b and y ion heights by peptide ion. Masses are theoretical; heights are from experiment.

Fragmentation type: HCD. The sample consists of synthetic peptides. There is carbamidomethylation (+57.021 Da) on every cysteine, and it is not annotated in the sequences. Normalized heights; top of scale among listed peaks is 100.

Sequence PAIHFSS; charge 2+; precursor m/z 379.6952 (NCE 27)
106.050	13	y1
169.097	25	b2
193.082	32	y2
210.124	14	b4++
282.181	7	b3
283.658	43	b5++
327.174	54	b6++
340.150	5	y3
419.240	100	b4
477.209	20	y4
566.309	14	b5
590.293	12	y5
653.341	5	b6
661.330	44	y6

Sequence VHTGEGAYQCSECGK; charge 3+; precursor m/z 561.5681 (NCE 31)
147.113	4	y1
204.134	9	y2
237.135	14	b2
326.656	8	b7++
338.182	5	b3
364.165	23	y3
370.639	7	y6++
408.188	4	b8++
434.668	5	y7++
472.217	4	b9++
493.208	10	y4
516.200	7	y8++
524.246	5	b5
580.240	43	y5
581.268	18	b6
652.305	100	b7
740.270	87	y6
815.368	33	b8
868.329	26	y7
943.427	8	b9
1031.392	7	y8

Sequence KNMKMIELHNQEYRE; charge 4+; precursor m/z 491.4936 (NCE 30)
148.060	20	y1
304.162	10	y2
317.164	8	b5++
373.706	4	b6++
374.186	24	b3
375.868	4	b9+++
413.883	18	b10+++
419.688	10	y6++
444.218	2	y10+++
456.569	8	b11+++
467.225	63	y3
487.898	6	y11+++
488.218	67	y7++
494.770	4	b8++
502.281	31	b4
530.596	8	y12+++
544.760	51	y8++
563.299	22	b9++
574.276	10	y13+++
596.267	59	y4
609.281	73	y9++
612.291	67	y14+++
620.320	14	b10++
633.321	8	b5
665.823	100	y10++
684.350	4	b11++
724.326	31	y5
731.343	51	y11++
795.391	16	y12++
838.369	45	y6
875.448	2	b7
975.428	12	y7
1088.512	4	y8
1217.555	6	y9

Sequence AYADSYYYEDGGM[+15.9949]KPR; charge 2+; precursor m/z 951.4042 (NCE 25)
235.108	25	b2
272.172	25	y2
661.345	75	y6
741.322	100	y12++
776.372	25	y7
798.835	50	y13++
834.354	100	y14++
905.415	50	y8
1068.478	100	y9
1231.541	100	y10
1394.604	25	y11

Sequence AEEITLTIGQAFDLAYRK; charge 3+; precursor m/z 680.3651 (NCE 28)
147.113	6	y1
201.087	56	b2
303.214	2	y2
330.130	43	b3
443.214	8	b4
466.277	4	y3
492.269	1	y8++
537.314	6	y4
544.261	7	b5
556.298	1	y9++
584.809	21	y10++
641.351	22	y11++
650.398	7	y5
691.875	56	y12++
748.417	40	y13++
765.425	6	y6
798.941	100	y14++
855.483	40	y15++
912.494	12	y7
920.004	57	y16++
983.531	9	y8
984.525	7	y17++
1111.589	4	y9
1168.611	24	y10
1281.695	6	y11
1382.743	6	y12

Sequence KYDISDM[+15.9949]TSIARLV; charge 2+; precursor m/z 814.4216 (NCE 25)
118.086	8	y1
231.170	10	y2
292.166	45	b2
387.271	24	y3
407.193	63	b3
458.309	39	y4
520.277	55	b4
571.393	8	y5
607.309	18	b5
658.425	19	y6
699.340	47	b12++
722.336	71	b6
750.374	30	y13++
755.882	100	b13++
759.472	21	y7
869.371	7	b7
906.508	62	y8
1021.535	19	y9
1108.567	80	y10
1170.535	12	b10
1221.651	29	y11
1241.572	8	b11
1336.678	40	y12
1499.741	9	y13

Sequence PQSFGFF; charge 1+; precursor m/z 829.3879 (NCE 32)
166.086	15	y1
226.119	100	b2
313.155	79	y2
370.176	8	y3
460.219	10	b4
517.245	13	y4
664.309	6	b6